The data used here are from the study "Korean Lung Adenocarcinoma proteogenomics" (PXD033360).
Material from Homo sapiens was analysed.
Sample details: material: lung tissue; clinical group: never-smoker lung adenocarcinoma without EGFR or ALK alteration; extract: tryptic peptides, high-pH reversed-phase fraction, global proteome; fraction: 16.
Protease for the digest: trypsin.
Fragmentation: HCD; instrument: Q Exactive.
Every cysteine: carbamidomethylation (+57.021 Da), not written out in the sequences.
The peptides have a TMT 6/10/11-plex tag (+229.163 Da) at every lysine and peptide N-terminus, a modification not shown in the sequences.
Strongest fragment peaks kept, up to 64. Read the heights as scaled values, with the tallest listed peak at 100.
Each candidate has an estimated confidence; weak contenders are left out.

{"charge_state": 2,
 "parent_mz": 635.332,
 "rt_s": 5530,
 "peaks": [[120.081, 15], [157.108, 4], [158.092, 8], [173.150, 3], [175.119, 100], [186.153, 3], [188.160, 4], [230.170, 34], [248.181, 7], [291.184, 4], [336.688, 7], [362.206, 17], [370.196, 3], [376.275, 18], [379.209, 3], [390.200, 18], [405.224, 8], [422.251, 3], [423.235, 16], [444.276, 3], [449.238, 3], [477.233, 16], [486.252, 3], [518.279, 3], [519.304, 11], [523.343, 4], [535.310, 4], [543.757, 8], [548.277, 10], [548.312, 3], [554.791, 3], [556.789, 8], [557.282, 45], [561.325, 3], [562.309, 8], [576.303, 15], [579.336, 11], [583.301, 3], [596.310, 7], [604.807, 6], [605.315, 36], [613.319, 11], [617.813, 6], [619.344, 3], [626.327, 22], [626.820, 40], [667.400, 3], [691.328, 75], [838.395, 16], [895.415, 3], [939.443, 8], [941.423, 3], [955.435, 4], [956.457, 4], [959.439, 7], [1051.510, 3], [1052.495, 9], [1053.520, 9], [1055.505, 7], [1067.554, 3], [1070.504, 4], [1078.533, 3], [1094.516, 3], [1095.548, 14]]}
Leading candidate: CSVDFTRR [99%]
Modifications: only the fixed ones
Elemental formula: C50[13C]4H89N16[15N]O16S
Calculated mass: 1268.6498 Da
Matched intensity: 60%
Cleavages seen: 7 of 7
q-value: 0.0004
Protein: Leukotriene A-4 hydrolase (LTA4H, P09960)
Position in protein: 26-33
Species: Homo sapiens
Order not fixed by the main ion series: none
Identified fragments:
175.119: y1
691.328: b4
626.820: p-NH3++
230.170: tag ion
626.327: p-H2O++
390.200: b1
362.206: a1
477.233: b2
838.395: b5
576.303: b3
120.081: imm F
1095.548: b7
579.336: y4
548.277: b7++
562.309: y4-NH3
405.224: internal-FTR
158.092: y1-NH3
939.443: b6
157.108: y1-H2O
561.325: y4-H2O
1067.554: a7
548.312: a3
449.238: a2